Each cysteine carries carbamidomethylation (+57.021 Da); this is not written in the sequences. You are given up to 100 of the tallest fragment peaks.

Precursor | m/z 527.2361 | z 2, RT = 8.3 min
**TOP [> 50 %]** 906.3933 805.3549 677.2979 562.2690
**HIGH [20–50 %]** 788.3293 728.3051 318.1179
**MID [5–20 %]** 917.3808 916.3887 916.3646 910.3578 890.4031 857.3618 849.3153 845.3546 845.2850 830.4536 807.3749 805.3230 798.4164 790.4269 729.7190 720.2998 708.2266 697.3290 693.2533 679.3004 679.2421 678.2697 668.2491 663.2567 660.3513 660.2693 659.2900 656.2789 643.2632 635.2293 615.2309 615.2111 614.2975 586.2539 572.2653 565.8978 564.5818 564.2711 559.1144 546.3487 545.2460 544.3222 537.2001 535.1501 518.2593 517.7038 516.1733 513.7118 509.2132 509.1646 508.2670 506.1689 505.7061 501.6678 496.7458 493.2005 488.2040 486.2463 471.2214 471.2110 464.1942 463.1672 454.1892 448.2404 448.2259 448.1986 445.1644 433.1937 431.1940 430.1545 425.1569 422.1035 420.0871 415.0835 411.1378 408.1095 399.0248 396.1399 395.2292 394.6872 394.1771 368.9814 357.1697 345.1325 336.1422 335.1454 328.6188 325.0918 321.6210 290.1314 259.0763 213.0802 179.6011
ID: FTQDNLCR (0.99)
Mods: only the fixed ones | Calculated mass: 1052.4709 Da | Bond coverage: 6 of 7 | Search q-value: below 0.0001 | Stretches of unproven order: C7-R8
Labelled peaks: 335.1454: y2, 448.2259: y3, 562.2690: y4, 677.2979: y5, 805.3549: y6, 906.3933: y7, 318.1179: y2-NH3, 545.2460: y4-NH3, 659.2900: y5-H2O, 660.2693: y5-NH3, 788.3293: y6-NH3, 394.1771: y6-H2O²⁺, 471.2110: internal-QDNL

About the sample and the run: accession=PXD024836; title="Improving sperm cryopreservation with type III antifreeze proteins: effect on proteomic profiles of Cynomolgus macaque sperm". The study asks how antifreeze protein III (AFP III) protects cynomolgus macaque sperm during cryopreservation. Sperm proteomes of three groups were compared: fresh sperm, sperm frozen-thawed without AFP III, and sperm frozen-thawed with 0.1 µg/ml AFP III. The sample: organism: Macaca fascicularis; material: sperm. Digest: trypsin. For these measurements the instrument was timsTOF Pro.